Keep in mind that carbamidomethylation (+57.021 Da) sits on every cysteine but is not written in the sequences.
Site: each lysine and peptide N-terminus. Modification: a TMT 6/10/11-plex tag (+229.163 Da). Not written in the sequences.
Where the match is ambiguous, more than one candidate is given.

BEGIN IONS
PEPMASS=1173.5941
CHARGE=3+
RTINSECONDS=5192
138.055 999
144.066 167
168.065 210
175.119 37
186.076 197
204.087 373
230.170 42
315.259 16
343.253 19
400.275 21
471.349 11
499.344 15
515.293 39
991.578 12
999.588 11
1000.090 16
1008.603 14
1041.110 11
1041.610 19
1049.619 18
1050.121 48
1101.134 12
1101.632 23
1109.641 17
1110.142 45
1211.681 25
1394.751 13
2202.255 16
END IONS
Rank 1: unknown
Measured neutral mass: 3517.760 Da

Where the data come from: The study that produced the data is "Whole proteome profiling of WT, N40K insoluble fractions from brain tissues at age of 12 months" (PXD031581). In terms of species, the sample is from Mus musculus. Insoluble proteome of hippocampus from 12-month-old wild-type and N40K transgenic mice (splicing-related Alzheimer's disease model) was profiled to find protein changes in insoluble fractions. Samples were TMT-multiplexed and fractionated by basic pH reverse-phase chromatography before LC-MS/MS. Hippocampus extracted with RIPA; insoluble pellet in 8 M urea/2% SDS, in-gel digestion, TMT labeling, basic pH RP-HPLC into 80 fractions, 2.5 h C18 nanoLC gradient, Q Exactive HF data-dependent MS/MS. Experimental condition: run type: fraction series; material: hippocampus; time: 12 months of age; extract: RIPA-insoluble fraction (8 M urea, 2% SDS); tmt mix: wild type and N40K transgenic; fraction: 28. The digestion used trypsin. Fragment spectra were generated by HCD and measured on Q Exactive HF.